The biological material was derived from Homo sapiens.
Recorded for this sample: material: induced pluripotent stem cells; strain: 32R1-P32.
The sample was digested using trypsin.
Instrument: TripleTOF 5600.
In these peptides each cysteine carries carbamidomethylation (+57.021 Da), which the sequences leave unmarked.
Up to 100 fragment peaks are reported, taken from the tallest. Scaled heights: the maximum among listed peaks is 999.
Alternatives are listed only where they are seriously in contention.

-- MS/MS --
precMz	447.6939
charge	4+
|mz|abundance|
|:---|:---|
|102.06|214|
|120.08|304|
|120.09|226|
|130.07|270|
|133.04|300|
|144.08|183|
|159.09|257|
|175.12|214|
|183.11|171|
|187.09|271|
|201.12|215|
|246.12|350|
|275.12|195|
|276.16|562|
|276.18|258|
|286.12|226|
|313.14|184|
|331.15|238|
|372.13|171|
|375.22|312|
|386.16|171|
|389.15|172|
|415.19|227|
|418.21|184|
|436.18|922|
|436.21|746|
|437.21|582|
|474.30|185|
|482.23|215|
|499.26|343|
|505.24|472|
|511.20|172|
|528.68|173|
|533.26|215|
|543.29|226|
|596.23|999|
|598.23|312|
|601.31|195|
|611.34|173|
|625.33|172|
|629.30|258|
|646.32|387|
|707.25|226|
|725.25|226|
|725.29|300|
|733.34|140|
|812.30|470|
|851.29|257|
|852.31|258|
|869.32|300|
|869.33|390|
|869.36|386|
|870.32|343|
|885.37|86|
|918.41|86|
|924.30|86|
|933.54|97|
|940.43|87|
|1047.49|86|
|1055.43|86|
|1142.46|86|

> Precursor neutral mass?
It is 1786.746 Da, since (m/z − 1.00728) × 4 gives that value.

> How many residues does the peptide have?
Number of residues: 15.

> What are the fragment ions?
120.08 is imm F, 133.04 is imm C(cam), 175.12 is y1, 386.16 is int(DVGN), 418.21 is int(VGNF), 482.23 is b5-NH3, 499.26 is b5, 596.23 is y4, 629.30 is b6-NH3, 646.32 is b6, 707.25 is y5-H2O, 733.34 is b7, 812.30 is y6, 852.31 is y7-NH3, 869.32 is y7

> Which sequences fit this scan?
{"LDVGNFSWGSECCTR": "confident, 99%"}

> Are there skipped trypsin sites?
There are none.